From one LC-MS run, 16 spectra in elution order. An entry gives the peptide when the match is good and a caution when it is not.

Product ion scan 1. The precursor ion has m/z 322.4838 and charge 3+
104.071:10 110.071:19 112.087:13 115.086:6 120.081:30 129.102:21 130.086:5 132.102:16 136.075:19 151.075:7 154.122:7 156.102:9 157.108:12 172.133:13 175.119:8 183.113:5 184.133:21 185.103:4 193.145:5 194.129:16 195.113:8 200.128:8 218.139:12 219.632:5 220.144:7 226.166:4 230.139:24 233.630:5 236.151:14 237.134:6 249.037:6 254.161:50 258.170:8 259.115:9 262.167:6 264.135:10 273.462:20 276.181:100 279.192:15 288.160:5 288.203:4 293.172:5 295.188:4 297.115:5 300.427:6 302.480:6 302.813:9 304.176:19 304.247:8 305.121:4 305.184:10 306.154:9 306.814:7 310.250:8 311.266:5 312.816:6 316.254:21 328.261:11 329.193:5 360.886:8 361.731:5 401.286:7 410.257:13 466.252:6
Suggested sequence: no peptide assigned

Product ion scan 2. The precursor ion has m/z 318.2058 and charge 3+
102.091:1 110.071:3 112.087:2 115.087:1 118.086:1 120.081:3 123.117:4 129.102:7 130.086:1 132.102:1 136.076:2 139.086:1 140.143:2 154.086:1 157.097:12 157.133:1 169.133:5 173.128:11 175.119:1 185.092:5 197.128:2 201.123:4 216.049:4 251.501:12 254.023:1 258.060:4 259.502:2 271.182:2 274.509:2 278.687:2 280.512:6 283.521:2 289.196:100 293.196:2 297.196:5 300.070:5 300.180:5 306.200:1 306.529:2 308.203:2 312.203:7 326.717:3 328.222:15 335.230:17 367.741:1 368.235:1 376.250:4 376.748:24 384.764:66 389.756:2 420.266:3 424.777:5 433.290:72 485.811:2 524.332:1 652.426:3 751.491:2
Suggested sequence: SPVKRPRL
P(correct): 95%
Mods: none; Formula: C42H77N15O10; Bonds covered: 5 of 7; Source protein: AN1-type zinc finger protein 3 (ZFAND3, Q9H8U3); Order not fixed by the main ion series: R5-R7
Peak assignments:
112.09 → imm. R-NH3
132.10 → y1+
157.10 → a2+
169.13 → int(PV-CO)
185.09 → b2+
197.13 → int(PV)
271.18 → y4++
289.20 → y7+++
312.20 → precursor-H2O+++
326.72 → y5-NH3++
335.23 → y5++
376.25 → y6-NH3++
384.76 → y6++
424.78 → y7-NH3++
433.29 → y7++
524.33 → y4-NH3+
652.43 → y5-NH3+
751.49 → y6-NH3+

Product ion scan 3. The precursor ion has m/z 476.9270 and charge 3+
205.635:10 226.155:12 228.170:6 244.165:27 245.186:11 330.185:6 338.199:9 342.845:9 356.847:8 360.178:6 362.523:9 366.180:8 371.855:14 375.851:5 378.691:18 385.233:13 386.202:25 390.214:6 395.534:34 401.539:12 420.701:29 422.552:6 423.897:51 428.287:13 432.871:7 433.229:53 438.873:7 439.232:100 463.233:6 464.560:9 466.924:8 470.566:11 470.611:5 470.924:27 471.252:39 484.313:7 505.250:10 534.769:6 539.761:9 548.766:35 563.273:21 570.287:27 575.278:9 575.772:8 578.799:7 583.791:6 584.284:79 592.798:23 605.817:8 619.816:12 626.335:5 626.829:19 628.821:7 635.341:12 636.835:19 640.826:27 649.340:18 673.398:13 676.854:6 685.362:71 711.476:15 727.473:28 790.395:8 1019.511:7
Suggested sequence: RPRSGSDRNSAIL
P(correct): 90%
Mods: none; Formula: C57H101N23O20; Bonds covered: 5 of 12; Source protein: Histone-lysine N-methyltransferase 2A (KMT2A, Q03164); Order not fixed by the main ion series: P2-R3, S4-D7, R8-A11
Peak assignments:
205.64 → b3++
245.19 → y2+
378.69 → b7++
386.20 → y7-NH3++
470.92 → precursor-H2O+++
471.25 → precursor-NH3+++
505.25 → b9-NH3++
548.77 → b10-NH3++
583.79 → b11-H2O++
584.28 → b11-NH3++
592.80 → b11++
636.84 → y12++
640.83 → b12-NH3++
649.34 → b12++
673.40 → y6+
1019.51 → y10+

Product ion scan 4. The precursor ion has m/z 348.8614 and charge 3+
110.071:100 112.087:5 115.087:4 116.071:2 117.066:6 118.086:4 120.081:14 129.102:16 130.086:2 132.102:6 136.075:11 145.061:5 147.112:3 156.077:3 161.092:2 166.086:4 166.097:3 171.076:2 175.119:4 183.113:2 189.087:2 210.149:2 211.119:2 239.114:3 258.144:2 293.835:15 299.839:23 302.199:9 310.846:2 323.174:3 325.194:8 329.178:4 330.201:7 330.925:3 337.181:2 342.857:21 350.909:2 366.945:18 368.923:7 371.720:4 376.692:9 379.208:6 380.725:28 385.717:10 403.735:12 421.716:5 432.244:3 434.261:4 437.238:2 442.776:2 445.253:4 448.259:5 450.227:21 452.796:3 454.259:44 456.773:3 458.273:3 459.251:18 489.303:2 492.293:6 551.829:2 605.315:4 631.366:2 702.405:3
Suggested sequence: HTSARIGRF
P(correct): 90%
Mods: none; Formula: C45H73N17O12; Bonds covered: 5 of 8; Source protein: Nicolin-1 (NICN1, Q9BSH3); Order not fixed by the main ion series: S3-R5, G7-R8
Peak assignments:
110.07 → imm. H
112.09 → imm. R-NH3
120.08 → imm. F
161.09 → int(TS-CO)
166.09 → y1+
171.08 → int(TS-H2O)
189.09 → int(TS)
211.12 → a2+
239.11 → b2+
342.86 → precursor-H2O+++
379.21 → y3+
403.74 → y7++
445.25 → y8-H2O++
454.26 → y8++
492.29 → y4+
631.37 → y5-NH3+
702.41 → y6-NH3+

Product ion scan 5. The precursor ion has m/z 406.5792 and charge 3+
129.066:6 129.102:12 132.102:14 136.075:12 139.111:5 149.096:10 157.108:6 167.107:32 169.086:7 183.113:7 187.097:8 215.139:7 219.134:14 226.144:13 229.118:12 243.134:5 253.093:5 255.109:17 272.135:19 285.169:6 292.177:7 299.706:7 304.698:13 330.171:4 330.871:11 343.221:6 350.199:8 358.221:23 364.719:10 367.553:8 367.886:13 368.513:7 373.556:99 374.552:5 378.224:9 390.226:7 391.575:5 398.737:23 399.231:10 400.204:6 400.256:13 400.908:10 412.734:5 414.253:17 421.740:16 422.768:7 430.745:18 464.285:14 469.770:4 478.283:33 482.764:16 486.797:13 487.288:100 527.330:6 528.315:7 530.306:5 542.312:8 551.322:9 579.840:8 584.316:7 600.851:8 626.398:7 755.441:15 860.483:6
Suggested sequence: no confident match

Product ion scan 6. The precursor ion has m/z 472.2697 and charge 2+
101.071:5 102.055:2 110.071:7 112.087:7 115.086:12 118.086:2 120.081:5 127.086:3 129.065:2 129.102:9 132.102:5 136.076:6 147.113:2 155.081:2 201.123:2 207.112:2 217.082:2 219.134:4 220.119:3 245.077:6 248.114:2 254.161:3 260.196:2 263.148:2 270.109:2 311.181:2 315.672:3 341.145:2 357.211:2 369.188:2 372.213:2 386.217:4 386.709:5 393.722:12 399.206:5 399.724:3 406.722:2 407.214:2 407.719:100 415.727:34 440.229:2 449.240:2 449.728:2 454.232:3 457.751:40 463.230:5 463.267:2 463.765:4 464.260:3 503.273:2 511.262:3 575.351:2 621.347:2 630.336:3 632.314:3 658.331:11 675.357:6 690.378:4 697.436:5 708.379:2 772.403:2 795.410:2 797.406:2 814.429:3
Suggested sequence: not identified

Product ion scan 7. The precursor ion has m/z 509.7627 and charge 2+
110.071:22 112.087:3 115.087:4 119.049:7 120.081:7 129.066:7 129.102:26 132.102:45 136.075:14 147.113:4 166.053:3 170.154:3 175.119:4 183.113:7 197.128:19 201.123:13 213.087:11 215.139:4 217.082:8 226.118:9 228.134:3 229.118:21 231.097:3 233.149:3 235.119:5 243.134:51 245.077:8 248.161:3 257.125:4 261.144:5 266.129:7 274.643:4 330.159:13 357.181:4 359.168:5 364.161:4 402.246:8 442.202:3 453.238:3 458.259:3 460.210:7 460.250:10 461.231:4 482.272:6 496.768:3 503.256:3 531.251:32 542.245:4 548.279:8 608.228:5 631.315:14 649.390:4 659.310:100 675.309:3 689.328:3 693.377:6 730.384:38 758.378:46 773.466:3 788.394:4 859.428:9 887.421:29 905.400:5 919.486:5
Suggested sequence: RSDTAQVEL
P(correct): 95%
Mods: none; Formula: C41H71N13O17; Bonds covered: 6 of 8; Source protein: Peptide-N(4)-(N-acetyl-beta-glucosaminyl)asparagine amidase (NGLY1, Q96IV0); Order not fixed by the main ion series: R1-D3
Peak assignments:
112.09 → imm. R-NH3
132.10 → y1+
201.12 → int(VE-CO)
217.08 → int(DT)
228.13 → int(QV)
229.12 → int(VE)
243.13 → y2-H2O+
257.13 → b5-H2O++
261.14 → y2+
266.13 → b5++
330.16 → b6++
359.17 → b3+
442.20 → b4-H2O+
460.21 → b4+
503.26 → a5+
531.25 → b5+
631.32 → a6+
659.31 → b6+
730.38 → a7+
758.38 → b7+
859.43 → a8+
887.42 → b8+

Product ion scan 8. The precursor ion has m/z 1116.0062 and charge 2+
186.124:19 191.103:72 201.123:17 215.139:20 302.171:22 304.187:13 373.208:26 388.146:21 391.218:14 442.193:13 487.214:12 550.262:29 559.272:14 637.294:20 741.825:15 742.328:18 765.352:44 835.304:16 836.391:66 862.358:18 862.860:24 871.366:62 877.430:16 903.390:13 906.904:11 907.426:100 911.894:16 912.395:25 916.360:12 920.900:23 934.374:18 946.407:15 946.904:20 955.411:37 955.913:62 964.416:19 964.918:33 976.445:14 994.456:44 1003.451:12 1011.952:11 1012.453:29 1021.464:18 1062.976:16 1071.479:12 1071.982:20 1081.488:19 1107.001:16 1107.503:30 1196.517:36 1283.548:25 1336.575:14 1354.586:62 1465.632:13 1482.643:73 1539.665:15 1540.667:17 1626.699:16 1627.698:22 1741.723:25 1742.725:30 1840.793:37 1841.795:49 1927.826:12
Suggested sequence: not identified

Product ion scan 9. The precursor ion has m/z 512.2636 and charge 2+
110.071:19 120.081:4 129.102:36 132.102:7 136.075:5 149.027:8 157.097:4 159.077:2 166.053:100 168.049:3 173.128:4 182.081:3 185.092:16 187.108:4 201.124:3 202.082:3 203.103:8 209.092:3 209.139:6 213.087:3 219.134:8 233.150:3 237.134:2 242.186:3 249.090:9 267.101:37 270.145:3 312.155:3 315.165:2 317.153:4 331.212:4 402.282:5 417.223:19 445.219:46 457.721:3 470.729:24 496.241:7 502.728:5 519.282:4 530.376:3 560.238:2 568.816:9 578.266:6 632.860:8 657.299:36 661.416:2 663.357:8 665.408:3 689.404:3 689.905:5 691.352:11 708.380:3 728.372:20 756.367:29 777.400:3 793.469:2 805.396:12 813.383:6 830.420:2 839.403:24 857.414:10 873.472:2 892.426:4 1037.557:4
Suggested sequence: no reliable match

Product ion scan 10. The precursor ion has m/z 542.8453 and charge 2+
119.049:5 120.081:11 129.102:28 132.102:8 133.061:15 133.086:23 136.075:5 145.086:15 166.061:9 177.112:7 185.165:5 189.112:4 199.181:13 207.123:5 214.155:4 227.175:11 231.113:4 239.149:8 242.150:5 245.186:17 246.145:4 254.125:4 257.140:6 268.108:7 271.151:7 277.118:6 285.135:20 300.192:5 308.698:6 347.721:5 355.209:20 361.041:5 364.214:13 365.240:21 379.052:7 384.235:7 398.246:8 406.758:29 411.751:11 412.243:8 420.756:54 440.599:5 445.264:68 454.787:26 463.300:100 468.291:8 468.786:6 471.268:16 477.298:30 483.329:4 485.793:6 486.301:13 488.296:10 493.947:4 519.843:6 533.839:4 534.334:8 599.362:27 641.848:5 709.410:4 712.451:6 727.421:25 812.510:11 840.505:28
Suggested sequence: NRLSKQLLL
P(correct): 95%
Mods: none; Formula: C48H89N15O13; Bonds covered: 7 of 8; Source protein: Multiple C2 and transmembrane domain-containing protein 1 (MCTP1, Q6DN14); Order not fixed by the main ion series: N1-R2
Peak assignments:
132.10 → y1+
227.18 → y2-H2O+
245.19 → y2+
254.13 → b2-NH3+
271.15 → b2+
355.21 → b6-H2O++
364.21 → b6++
384.24 → b3+
411.75 → b7-H2O++
412.24 → b7-NH3++
420.76 → b7++
468.29 → b8-H2O++
468.79 → b8-NH3++
471.27 → b4+
477.30 → b8++
483.33 → int(KQLL)
533.84 → precursor-H2O++
534.33 → precursor-NH3++
599.36 → b5+
709.41 → b6-H2O+
727.42 → b6+
812.51 → a7+
840.51 → b7+

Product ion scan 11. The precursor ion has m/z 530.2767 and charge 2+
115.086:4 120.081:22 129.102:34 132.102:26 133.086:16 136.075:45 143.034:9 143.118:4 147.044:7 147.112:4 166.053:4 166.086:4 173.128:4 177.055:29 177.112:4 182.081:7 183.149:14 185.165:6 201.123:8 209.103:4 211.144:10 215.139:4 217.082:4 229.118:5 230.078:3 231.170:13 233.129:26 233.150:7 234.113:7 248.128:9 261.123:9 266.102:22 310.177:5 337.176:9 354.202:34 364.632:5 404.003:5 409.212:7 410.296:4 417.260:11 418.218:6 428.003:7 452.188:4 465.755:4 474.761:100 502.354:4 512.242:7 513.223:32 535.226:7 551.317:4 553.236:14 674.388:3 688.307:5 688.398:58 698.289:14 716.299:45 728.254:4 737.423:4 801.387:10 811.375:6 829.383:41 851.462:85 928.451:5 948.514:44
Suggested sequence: HAQDTYLVL
P(correct): 95%
Mods: none; Formula: C48H74N12O15; Bonds covered: 6 of 8; Source protein: Erythropoietin receptor (EPOR, P19235); Order not fixed by the main ion series: H1-A2, Q3-D4
Peak assignments:
132.10 → y1+
136.08 → imm. Y
209.10 → b2+
231.17 → y2+
452.19 → b4+
535.23 → b5-H2O+
553.24 → b5+
688.31 → a6+
698.29 → b6-H2O+
716.30 → b6+
801.39 → a7+
811.38 → b7-H2O+
829.38 → b7+
928.45 → b8+

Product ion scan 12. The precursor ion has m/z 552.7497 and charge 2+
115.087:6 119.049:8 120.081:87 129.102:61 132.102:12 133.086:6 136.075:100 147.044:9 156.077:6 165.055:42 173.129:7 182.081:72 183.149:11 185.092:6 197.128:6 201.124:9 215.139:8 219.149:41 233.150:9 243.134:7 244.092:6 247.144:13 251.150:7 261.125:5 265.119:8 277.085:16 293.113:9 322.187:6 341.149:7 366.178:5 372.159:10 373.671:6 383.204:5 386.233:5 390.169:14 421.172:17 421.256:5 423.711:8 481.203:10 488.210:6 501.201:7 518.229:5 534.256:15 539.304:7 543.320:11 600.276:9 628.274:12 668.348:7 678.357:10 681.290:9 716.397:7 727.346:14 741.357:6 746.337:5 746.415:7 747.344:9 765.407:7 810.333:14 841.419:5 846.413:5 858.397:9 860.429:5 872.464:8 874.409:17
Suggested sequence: LGAM(ox)EEYLY
P(correct): 70%
Peak assignments:
136.08 → imm. Y
182.08 → y1+
518.23 → b5+
746.34 → b7-CH4SO+
810.33 → b7+

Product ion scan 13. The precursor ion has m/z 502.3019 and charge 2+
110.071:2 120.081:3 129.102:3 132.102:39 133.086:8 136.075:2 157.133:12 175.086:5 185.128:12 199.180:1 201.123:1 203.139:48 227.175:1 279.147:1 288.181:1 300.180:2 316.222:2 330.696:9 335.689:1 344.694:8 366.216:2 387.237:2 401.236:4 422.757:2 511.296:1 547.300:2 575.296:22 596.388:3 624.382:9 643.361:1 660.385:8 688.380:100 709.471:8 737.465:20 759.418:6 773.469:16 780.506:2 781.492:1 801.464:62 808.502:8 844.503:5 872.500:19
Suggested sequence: MRLSSLLAL
P(correct): 75%
Runners-up: M(ox)RLSALLAL [15%]
More than one sequence is compatible with the scan.
Peak assignments for the leading candidate:
132.10 → y1+
185.13 → y2-H2O+
199.18 → int(LL-CO)
201.12 → int(LS)
203.14 → y2+
227.18 → int(LL)
279.15 → b5-H2O++
316.22 → y3+
335.69 → b6-H2O++
344.69 → b6++
401.24 → b3+
547.30 → a5+
575.30 → b5+
660.39 → a6+
688.38 → b6+
773.47 → a7+
801.46 → b7+
844.50 → a8+
872.50 → b8+

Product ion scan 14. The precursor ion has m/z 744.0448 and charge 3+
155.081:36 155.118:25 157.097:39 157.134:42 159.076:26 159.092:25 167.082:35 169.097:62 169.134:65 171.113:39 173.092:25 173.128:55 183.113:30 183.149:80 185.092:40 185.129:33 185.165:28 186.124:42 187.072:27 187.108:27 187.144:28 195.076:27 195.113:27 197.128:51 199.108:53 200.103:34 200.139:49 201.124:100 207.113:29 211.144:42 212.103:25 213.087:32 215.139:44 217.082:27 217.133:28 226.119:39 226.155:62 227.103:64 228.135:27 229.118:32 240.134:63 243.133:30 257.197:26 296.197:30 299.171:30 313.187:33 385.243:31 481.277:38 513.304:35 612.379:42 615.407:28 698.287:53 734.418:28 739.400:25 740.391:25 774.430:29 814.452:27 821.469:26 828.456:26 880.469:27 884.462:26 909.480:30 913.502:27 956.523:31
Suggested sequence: not identified

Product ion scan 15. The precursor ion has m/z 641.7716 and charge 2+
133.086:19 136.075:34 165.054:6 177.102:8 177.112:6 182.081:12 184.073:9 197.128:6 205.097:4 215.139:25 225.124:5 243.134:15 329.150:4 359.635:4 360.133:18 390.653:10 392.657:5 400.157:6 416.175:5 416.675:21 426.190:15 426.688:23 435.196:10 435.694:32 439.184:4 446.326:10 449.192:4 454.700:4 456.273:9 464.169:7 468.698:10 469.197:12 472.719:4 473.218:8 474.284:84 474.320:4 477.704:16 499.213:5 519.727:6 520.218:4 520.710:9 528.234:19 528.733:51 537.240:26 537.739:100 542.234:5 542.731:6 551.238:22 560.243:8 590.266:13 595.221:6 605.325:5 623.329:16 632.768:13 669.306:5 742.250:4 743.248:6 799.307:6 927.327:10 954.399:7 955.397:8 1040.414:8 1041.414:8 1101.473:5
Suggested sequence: no peptide assigned

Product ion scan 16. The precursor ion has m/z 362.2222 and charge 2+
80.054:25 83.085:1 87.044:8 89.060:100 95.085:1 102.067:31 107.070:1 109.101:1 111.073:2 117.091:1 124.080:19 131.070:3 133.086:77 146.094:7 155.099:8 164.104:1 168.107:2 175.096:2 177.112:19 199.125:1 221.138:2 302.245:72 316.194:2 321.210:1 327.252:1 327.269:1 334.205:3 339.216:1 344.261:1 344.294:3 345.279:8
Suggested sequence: unassigned

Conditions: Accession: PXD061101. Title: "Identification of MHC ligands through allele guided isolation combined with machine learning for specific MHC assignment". The sample derives from Homo sapiens. W6/32 immunoprecipitation of MHC class I from CHAPS lysates, TFA elution, split onto C18 Sep-Pak with 5/20/35/50% ACN or sequential elution, C18 desalting; nanoLC (EASY-nLC 1200, C18-AQ, 44 min) on Orbitrap Exploris 480 / Q Exactive, DDA. No protease was used to prepare these peptides. Dissociation method: HCD.